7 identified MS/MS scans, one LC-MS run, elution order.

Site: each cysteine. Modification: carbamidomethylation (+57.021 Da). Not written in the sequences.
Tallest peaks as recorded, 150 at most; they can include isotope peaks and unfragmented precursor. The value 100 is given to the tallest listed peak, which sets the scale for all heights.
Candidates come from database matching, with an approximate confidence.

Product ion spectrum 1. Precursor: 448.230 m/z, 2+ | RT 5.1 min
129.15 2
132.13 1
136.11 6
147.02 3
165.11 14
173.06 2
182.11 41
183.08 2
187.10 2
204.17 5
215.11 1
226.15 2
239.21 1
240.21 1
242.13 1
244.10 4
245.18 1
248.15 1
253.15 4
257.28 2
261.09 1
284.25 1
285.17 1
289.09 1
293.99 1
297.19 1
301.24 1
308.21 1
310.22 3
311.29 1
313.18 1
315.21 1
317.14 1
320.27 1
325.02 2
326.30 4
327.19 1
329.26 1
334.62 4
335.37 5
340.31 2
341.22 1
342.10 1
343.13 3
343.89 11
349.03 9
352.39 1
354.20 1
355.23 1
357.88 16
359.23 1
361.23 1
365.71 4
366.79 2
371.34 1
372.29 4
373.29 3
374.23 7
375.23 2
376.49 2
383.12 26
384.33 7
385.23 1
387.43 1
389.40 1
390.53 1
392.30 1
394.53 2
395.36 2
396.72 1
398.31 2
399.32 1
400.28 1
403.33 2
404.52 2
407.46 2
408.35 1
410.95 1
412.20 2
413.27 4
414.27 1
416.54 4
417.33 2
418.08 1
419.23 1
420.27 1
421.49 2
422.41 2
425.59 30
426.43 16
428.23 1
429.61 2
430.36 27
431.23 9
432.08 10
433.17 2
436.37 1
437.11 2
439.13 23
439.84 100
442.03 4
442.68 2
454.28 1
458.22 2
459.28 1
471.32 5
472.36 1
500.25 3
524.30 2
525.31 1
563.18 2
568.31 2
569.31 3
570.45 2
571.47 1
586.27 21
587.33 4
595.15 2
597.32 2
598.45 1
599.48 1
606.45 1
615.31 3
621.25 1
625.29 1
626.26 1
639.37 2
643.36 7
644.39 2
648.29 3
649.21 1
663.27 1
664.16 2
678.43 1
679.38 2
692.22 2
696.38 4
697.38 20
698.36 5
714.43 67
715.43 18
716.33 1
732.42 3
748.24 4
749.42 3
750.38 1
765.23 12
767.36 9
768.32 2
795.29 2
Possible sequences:
* KKDVDGAY (99%)
Theoretical neutral mass: 894.4447 Da
Share of listed intensity explained: 38%
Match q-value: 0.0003
Observed mass: 894.445 Da
Cleavage: one end was not made by the enzyme
Fragment assignments: y1 +Y 182.11; y2 +A 253.15; y3 +G 310.22; y5 +VD 524.30; y7 +KD 767.36; b3 +KKD 372.29; b4 +V 471.32; b5 +D 586.27; b6 +G 643.36; b7 +A 714.43; b7 2+ 357.88; y1-NH3 165.11; b5-NH3 569.31; b7-H2O 696.38; b7-NH3 697.38; p-H2O 2+ 439.13; immonium Y 136.11; b4 isotope 472.36; y5 isotope 525.31; b5 isotope 587.33; b6 isotope 644.39; b7-NH3 isotope 698.36; b7 isotope 715.43; y7 isotope 768.32

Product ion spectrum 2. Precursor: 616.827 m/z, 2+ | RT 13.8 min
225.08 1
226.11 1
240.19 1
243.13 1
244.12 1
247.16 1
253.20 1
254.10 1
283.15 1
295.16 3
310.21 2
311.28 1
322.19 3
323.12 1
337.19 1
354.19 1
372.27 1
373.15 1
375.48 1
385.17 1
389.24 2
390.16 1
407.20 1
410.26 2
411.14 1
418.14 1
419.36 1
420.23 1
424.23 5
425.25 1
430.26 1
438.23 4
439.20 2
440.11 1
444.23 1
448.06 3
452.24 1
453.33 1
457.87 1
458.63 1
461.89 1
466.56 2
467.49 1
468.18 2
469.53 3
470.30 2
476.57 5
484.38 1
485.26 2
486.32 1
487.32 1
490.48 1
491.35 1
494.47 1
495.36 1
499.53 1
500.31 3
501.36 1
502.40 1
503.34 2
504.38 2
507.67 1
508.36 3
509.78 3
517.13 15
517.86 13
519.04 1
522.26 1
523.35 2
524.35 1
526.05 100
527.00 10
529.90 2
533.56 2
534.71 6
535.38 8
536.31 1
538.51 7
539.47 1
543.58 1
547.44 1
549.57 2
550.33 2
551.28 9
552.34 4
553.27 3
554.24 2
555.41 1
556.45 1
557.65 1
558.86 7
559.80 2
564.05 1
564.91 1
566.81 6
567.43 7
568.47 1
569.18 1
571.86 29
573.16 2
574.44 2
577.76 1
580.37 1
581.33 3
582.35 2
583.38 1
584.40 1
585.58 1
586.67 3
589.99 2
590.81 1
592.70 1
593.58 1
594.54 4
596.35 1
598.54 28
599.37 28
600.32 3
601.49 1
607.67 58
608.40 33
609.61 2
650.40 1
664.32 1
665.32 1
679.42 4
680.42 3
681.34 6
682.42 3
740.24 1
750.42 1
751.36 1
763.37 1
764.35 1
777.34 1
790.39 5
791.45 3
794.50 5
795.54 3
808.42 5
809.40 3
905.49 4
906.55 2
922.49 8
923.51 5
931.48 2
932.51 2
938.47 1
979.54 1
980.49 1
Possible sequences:
* VGGSHLKENKY as its M+1 isotope (99%)
Theoretical neutral mass: 1230.6357 Da
Share of listed intensity explained: 42%
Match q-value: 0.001
Observed mass: 1231.639 Da (M+1 peak)
Fragment assignments: y2 +KY 310.21; y3 +N 424.23; y4 +E 553.27; y5 +K 681.34; y6 +L 794.50; y8 2+ +SH 509.78; y10 2+ +GG 566.81; b5 438.23; b6 +L 551.28; b7 +K 679.42; b8 +E 808.42; b9 +N 922.49; b10 2+ +K 526.05; y4-H2O 535.38; b8-H2O 790.39; b9-NH3 905.49; p-H2O 2+ 607.67; y3 isotope 425.25; y4-H2O isotope 536.31; b6 isotope 552.34; y5 isotope 682.42; b8 isotope 809.40; b9-NH3 isotope 906.55; b9 isotope 923.51

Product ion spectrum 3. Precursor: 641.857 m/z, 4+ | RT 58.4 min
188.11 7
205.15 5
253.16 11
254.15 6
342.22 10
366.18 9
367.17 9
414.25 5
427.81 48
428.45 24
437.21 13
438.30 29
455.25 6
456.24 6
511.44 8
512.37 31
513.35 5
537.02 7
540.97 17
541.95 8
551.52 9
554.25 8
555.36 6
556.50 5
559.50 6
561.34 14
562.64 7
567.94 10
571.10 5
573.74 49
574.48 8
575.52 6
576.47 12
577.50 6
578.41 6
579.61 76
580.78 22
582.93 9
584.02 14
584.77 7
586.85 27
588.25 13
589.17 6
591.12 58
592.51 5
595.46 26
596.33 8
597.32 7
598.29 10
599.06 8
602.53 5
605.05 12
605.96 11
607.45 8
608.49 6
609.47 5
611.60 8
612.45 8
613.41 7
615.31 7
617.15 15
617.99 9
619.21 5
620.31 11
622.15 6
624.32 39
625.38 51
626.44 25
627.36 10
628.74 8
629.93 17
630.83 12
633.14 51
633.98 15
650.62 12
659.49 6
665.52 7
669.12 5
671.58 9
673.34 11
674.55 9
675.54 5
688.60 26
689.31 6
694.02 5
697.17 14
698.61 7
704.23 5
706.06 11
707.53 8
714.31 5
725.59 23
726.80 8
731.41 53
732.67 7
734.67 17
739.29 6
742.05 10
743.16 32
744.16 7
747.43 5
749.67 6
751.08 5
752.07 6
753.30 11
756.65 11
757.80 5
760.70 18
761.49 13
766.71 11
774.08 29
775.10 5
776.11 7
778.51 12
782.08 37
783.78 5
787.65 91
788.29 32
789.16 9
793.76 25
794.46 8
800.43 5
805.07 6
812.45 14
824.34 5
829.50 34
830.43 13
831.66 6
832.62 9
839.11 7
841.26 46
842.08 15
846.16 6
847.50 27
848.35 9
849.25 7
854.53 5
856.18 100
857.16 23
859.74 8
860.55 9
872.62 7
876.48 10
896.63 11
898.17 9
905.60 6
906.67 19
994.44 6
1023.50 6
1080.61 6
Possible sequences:
* NMKKIVDQNTKLAPETKAVIHW (99%)
Theoretical neutral mass: 2563.3945 Da
Share of listed intensity explained: 35%
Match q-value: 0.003
Observed mass: 2563.399 Da
Cleavage: one end was not made by the enzyme
Fragment assignments: y1 +W 205.15; y2 +H 342.22; y3 +I 455.25; y4 +V 554.25; y5 +A 625.38; y6 +K 753.30; y7 +T 854.53; y7 2+ 427.81; y9 +PE 1080.61; y9 2+ 540.97; y10 2+ +A 576.47; y11 2+ +L 633.14; y12 2+ +K 697.17; y13 2+ +T 747.43; y15 3+ +QN 579.61; y19 3+ 731.41; b5 615.31; b6 +V 714.31; b7 +D 829.50; b10 2+ +QNT 586.85; b13 2+ +KLA 743.16; b15 2+ +PE 856.18; b16 2+ +T 906.67; b21 3+ 787.65; y3-H2O 437.21; b7-NH3 812.45; y5 isotope 626.44; b7 isotope 830.43

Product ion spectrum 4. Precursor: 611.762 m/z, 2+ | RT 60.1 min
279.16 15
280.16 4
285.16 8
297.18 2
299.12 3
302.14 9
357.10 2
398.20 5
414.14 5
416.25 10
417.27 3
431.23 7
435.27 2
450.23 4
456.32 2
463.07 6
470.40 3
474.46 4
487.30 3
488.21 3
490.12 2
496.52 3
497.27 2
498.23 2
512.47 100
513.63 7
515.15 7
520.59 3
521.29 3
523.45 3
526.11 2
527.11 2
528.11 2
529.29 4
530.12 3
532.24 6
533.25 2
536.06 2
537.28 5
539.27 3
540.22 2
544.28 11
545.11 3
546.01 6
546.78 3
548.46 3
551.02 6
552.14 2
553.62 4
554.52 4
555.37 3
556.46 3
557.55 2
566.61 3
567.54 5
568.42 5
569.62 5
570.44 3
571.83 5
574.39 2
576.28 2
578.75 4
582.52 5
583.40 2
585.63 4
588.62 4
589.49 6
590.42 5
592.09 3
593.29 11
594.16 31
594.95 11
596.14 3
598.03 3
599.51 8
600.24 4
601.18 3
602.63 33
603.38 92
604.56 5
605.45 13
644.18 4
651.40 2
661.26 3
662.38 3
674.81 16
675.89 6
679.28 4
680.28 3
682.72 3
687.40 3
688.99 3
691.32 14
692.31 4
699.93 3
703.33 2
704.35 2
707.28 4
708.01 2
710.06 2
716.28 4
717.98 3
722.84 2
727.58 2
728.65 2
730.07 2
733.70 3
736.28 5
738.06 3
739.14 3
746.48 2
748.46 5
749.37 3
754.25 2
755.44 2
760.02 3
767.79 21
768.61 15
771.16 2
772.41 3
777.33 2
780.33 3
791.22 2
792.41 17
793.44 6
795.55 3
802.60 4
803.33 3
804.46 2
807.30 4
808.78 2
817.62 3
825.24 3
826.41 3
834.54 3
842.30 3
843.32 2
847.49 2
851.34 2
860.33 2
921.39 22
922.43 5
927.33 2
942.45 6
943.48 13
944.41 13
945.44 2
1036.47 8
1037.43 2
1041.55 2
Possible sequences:
* WN[Deamidated]ETFQHPY (99%)
Theoretical neutral mass: 1221.5091 Da
Share of listed intensity explained: 33%
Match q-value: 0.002
Observed mass: 1221.509 Da
Fragment assignments: y2 +PY 279.16; y3 +H 416.25; y4 +Q 544.28; y5 +F 691.32; y6 +T 792.41; y7 +E 921.39; y8 +N[Deamidated] 1036.47; b2 +WN[Deamidated] 302.14; b3 +E 431.23; b4 +T 532.24; b5 +F 679.28; b8 +QHP 1041.55; b2-NH3 285.16; b3-NH3 414.14; b5-H2O 661.26; b8-H2O 2+ 512.47; p-H2O 2+ 602.63; y3 isotope 417.27; b4 isotope 533.25; y4 isotope 545.11; y5 isotope 692.31; y6 isotope 793.44; y7 isotope 922.43; y8 isotope 1037.43

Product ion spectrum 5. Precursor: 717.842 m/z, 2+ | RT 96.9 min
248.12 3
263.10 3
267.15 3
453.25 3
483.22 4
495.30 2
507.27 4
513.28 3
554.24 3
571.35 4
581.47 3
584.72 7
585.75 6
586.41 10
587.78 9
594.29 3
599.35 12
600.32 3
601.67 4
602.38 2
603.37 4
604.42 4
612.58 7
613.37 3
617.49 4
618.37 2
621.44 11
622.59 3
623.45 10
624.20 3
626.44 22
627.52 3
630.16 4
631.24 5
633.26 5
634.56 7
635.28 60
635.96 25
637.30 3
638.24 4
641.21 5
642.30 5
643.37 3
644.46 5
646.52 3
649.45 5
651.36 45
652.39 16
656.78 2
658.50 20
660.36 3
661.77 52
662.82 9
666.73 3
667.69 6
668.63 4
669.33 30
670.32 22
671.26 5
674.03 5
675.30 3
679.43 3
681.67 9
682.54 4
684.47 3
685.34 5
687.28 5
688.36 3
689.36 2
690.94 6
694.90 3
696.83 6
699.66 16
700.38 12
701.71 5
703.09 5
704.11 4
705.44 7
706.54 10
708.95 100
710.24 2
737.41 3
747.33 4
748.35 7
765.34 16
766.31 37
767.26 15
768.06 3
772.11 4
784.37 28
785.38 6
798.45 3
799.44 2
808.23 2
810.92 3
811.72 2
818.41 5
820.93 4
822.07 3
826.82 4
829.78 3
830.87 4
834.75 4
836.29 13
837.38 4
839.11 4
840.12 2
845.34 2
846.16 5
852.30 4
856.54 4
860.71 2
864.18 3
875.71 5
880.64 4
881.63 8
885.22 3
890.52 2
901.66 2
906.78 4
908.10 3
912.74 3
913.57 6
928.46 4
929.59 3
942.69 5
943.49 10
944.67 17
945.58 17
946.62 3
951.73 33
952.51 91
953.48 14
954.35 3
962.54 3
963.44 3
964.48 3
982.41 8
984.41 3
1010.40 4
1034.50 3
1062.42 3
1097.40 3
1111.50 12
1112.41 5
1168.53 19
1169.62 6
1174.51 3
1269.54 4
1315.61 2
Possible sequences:
* ALDEGIANPTDAFT (90%)
Theoretical neutral mass: 1433.6674 Da
Share of listed intensity explained: 28%
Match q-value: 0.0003
Observed mass: 1433.669 Da
Cleavage: one end was not made by the enzyme
Fragment assignments: y2 +FT 267.15; y4 +DA 453.25; y5 +T 554.24; y6 +P 651.36; y7 +N 765.34; y8 +A 836.29; b6 599.35; b8 +AN 784.37; b10 +PT 982.41; b11 +D 1097.40; b12 +A 1168.53; b13 +F 1315.61; y6-H2O 633.26; y7-H2O 747.33; b8-H2O 766.31; p-H2O 2+ 708.95; b6 isotope 600.32; y6 isotope 652.39; b8-H2O isotope 767.26; b8 isotope 785.38; y8 isotope 837.38; b12 isotope 1169.62

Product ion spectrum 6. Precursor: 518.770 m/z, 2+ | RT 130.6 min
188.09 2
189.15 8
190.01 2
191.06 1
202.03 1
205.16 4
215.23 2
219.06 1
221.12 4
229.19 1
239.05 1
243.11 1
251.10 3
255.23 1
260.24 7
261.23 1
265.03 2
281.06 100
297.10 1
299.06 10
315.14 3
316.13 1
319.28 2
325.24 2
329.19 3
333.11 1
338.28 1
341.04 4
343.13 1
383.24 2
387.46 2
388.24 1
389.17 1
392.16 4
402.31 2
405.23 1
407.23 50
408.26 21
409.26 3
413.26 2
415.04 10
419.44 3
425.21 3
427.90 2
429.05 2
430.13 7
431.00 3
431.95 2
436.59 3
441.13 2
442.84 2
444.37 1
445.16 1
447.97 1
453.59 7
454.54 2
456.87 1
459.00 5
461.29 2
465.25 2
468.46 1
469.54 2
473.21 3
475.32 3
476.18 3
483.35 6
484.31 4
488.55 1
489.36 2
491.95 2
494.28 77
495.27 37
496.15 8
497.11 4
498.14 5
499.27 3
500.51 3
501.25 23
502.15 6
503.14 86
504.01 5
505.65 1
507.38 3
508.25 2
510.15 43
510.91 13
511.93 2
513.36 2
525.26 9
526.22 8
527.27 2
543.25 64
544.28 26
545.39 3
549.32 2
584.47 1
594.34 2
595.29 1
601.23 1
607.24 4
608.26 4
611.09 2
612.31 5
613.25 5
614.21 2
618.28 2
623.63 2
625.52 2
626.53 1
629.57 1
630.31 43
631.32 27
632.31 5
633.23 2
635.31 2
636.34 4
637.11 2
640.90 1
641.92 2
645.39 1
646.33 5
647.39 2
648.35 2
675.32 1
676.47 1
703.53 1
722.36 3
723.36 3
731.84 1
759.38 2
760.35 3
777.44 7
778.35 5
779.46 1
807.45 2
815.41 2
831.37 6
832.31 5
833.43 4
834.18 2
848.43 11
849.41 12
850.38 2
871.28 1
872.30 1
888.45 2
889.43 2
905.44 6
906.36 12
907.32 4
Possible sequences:
* NSLN[Deamidated]LSFAGL (95%)
Theoretical neutral mass: 1035.5237 Da
Share of listed intensity explained: 37%
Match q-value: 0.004
Observed mass: 1035.525 Da
Fragment assignments: y2 +GL 189.15; y3 +A 260.24; y4 +F 407.23; y5 +S 494.28; y7 +N[Deamidated]L 722.36; b3 +NSL 315.14; b4 +N[Deamidated] 430.13; b5 +L 543.25; b6 +S 630.31; b7 +F 777.44; b8 +A 848.43; b4-NH3 413.26; b5-H2O 525.26; b6-H2O 612.31; b7-NH3 760.35; b8-NH3 831.37; a4 402.31; p-H2O 2+ 510.15; b5 isotope 544.28

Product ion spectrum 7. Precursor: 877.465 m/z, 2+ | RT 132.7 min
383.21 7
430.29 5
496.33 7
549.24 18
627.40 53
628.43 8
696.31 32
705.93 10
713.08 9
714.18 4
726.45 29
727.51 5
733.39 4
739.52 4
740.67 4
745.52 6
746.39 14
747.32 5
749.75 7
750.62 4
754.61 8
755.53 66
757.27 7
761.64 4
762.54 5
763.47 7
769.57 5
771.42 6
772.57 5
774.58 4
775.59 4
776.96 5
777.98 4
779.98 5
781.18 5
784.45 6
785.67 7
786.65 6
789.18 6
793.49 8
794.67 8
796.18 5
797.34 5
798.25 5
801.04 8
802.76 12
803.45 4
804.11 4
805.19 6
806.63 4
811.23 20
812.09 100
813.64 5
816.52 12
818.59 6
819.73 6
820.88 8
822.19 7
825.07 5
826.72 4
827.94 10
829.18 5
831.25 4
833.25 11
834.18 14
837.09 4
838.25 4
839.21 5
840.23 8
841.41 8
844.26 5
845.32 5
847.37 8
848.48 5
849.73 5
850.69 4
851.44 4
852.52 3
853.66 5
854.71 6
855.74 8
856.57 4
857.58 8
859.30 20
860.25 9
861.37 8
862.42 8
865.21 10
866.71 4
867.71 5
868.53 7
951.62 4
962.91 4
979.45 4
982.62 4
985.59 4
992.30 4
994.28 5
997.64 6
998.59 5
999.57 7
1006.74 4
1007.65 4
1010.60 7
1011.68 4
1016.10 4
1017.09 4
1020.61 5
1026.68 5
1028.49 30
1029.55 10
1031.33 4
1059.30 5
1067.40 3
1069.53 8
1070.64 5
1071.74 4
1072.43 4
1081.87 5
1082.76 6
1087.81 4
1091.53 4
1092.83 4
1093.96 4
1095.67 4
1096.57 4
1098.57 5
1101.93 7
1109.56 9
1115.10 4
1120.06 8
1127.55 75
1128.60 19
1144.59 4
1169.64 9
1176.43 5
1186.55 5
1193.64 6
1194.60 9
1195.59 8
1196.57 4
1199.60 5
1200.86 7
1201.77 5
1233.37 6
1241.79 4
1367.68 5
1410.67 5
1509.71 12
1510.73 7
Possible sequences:
* EIGSPATTN[Deamidated]GVVPADVIL (85%)
Theoretical neutral mass: 1752.9145 Da
Share of listed intensity explained: 22%
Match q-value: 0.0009
Observed mass: 1752.915 Da
Fragment assignments: y6 627.40; y7 +V 726.45; y10 +N[Deamidated]GV 997.64; y11 +T 1098.57; y12 +T 1199.60; y14 +PA 1367.68; b11 1028.49; b12 +V 1127.55; b15 +PAD 1410.67; b16 +V 1509.71; b12-H2O 1109.56; y7 isotope 727.51; y10 isotope 998.59; b11 isotope 1029.55; b12 isotope 1128.60; b16 isotope 1510.73

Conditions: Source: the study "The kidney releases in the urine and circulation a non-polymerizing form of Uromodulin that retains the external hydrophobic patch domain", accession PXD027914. Sample from Homo sapiens. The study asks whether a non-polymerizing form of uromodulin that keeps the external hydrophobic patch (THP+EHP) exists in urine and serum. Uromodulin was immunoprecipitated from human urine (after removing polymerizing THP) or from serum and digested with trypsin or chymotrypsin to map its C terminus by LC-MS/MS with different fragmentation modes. Conditions of this sample: method: Orbitrap Fusion Lumos, chymotrypsin digest, CID. The digest was prepared with chymotrypsin. Precursors were fragmented using CID. Fragments were measured at unit resolution, so match them within 0.5 m/z.